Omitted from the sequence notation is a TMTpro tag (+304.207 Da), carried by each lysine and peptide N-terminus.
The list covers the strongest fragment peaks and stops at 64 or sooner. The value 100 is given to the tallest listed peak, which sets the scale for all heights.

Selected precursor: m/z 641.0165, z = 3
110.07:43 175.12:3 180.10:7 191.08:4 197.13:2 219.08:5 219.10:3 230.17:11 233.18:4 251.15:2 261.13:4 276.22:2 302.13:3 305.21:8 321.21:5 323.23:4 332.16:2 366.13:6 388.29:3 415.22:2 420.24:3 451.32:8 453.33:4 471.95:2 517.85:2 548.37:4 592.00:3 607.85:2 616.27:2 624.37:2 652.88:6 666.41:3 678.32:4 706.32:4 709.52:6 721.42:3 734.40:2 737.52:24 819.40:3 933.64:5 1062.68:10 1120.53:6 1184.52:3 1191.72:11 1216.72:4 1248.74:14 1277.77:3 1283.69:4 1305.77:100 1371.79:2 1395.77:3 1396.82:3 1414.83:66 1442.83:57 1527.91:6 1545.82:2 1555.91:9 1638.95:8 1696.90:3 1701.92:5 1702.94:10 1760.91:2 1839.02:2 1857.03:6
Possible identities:
#1 KPVEEGGHLM(+15.99)AE, probability 0.99
Precursor error: +0.2 ppm
Backbone bonds with an ion: 9 of 11
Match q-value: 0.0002
Observed mass: 1920.028 Da
Stretches of unproven order: P2-V3, A11-E12
Matched peaks:
110.07  imm. H
191.08  internal-M(+15.99)A-CO
197.13  internal-PV
219.08  internal-M(+15.99)A
219.10  y2
251.15  internal-HL
261.13  internal-LM(+15.99)
302.13  y3-CH4SO
305.21  cleaved tag
332.16  internal-LM(+15.99)A
366.13  y3
415.22  y4-CH4SO
616.27  y5
709.52  a1
737.52  b1
933.64  b3
1062.68  b4
1120.53  y11-CH4SO
1184.52  y11
1191.72  b5
1248.74  b6
1277.77  a7
1305.77  b7
1414.83  a8
1442.83  b8
1527.91  a9
1555.91  b9
1638.95  b10-CH4SO
1702.94  b10

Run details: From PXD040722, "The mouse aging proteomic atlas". The analysed material came from Mus musculus. Conditions of this sample: strain: C57BL/6J; genotype: wild type; mixed in run: ages 6, 15, 24 and 30 months. Peptides were produced with trypsin as the protease. Acquisition instrument: Orbitrap Fusion Lumos.